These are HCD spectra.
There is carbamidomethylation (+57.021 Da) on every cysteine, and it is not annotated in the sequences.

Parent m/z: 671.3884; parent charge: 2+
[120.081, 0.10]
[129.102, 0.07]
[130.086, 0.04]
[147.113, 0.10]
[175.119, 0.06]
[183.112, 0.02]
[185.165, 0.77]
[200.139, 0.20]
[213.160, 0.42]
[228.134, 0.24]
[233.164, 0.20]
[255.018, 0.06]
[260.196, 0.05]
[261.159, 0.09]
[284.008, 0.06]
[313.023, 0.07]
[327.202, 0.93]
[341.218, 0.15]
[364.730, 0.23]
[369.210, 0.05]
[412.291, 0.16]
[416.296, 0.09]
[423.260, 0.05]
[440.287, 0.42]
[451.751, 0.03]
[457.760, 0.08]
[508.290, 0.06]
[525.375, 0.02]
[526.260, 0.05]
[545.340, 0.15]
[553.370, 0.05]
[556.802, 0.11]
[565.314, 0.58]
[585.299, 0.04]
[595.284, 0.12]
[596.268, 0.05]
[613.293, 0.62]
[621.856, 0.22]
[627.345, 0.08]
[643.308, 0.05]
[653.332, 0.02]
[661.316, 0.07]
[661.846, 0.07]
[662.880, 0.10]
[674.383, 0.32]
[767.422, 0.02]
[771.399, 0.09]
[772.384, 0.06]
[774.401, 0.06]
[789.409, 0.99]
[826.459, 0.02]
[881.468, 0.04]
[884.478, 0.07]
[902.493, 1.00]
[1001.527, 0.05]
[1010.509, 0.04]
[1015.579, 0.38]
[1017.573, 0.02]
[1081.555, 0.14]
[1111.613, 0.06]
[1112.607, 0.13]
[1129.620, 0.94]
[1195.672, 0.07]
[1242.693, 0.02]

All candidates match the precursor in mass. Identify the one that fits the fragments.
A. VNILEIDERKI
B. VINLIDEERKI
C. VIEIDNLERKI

B
Series b and y, matched ions: 11 for A, 17 for B and 8 for C.

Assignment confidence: very high, 99%
Fragment assignments:
- a2, 185.165
- internal-IN-CO, 200.139
- b2, 213.160
- internal-IN, 228.134
- y2, 260.196
- b3, 327.202
- internal-INL, 341.218
- a4, 412.291
- y3, 416.296
- b4-NH3, 423.260
- b4, 440.287
- y7^2+, 451.751
- y8^2+, 508.290
- a5, 525.375
- y4, 545.340
- b5, 553.370
- y9-NH3^2+, 556.802
- y9^2+, 565.314
- y10^2+, 621.856
- precursor-NH3^2+, 662.880
- y5, 674.383
- y6-H2O, 771.399
- y6-NH3, 772.384
- y6, 789.409
- y7-H2O, 884.478
- y7, 902.493
- y8, 1015.579
- y9-H2O, 1111.613
- y9, 1129.620
- y10, 1242.693